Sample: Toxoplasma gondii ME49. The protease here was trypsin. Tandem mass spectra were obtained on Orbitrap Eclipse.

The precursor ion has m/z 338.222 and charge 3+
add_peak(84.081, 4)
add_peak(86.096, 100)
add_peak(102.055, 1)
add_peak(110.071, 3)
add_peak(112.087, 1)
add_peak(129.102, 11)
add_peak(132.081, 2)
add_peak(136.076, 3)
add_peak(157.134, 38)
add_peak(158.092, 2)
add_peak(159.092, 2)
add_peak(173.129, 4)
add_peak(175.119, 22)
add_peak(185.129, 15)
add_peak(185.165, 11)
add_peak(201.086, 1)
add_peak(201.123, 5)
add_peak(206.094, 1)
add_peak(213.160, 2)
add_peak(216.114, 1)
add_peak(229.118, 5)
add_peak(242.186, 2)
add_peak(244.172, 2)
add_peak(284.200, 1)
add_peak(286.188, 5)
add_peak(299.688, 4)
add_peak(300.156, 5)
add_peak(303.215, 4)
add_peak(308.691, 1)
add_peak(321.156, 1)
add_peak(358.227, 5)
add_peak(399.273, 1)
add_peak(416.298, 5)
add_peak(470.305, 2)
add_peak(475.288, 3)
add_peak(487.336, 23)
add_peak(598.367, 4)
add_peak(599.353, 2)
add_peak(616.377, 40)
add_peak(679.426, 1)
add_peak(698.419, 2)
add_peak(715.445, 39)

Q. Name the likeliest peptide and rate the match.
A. IAIVEALKR (secure, 99%)

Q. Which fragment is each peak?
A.
* 84.081 = K-NH3 immonium
* 86.096 = L/I immonium
* 102.055 = E immonium
* 112.087 = R-NH3 immonium
* 157.134 = a2
* 158.092 = y1-NH3
* 175.119 = y1
* 185.129 = b2
* 185.165 = internal IV-CO
* 201.086 = internal EA
* 201.123 = internal VE-CO
* 213.160 = internal IV
* 229.118 = internal VE
* 242.186 = internal LK
* 244.172 = y4^2
* 286.188 = y2-NH3
* 299.688 = y5-H2O^2
* 300.156 = internal VEA
* 303.215 = y2
* 308.691 = y5^2
* 358.227 = y6^2
* 399.273 = y3-NH3
* 416.298 = y3
* 470.305 = y4-NH3
* 487.336 = y4
* 598.367 = y5-H2O
* 599.353 = y5-NH3
* 616.377 = y5
* 698.419 = y6-NH3
* 715.445 = y6

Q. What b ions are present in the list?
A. b2.